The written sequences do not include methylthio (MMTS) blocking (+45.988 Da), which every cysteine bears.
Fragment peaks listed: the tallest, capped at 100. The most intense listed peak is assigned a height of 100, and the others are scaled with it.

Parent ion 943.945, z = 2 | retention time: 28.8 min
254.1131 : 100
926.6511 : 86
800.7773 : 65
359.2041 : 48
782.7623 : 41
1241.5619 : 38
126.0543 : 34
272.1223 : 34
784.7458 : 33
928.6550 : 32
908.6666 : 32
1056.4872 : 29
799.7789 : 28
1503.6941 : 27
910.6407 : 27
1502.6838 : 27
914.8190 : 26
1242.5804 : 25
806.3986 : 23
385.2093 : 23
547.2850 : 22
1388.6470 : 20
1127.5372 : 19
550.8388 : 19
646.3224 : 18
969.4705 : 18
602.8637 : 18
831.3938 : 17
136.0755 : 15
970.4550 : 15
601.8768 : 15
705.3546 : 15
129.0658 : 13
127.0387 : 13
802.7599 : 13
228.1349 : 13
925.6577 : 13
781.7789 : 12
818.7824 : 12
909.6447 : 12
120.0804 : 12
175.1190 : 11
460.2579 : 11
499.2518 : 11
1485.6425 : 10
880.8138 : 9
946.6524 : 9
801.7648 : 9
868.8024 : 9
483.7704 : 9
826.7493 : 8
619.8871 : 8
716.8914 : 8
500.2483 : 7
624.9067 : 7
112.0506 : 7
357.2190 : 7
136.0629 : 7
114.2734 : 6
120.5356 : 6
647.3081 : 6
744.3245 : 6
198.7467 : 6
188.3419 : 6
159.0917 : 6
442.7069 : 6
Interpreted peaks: 175.1190 -> y1, 359.2041 -> y3, 460.2579 -> y4, 547.2850 -> y5, 705.3546 -> y7, 806.3986 -> y8, 969.4705 -> y9, 1056.4872 -> y10, 1127.5372 -> y11, 1241.5619 -> y12, 1388.6470 -> y13, 1502.6838 -> y14, 272.1223 -> b2, 385.2093 -> b3, 499.2518 -> b4, 646.3224 -> b5, 831.3938 -> b7, 1485.6425 -> y14-NH3, 254.1131 -> b2-H2O, 357.2190 -> a3, 228.1349 -> internal IN, 120.0804 -> imm F, 136.0755 -> imm Y, 1503.6941 -> y14 isotope
Candidate: [Acetyl]-TQINFNASYTSASTPSR
P(correct): 0.99
PTMs: acetylation on the N-terminus
Elemental formula: C80H123N23O30

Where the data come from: Protein cleavage by trypsin. Instrument: Orbitrap Exploris 480, HCD.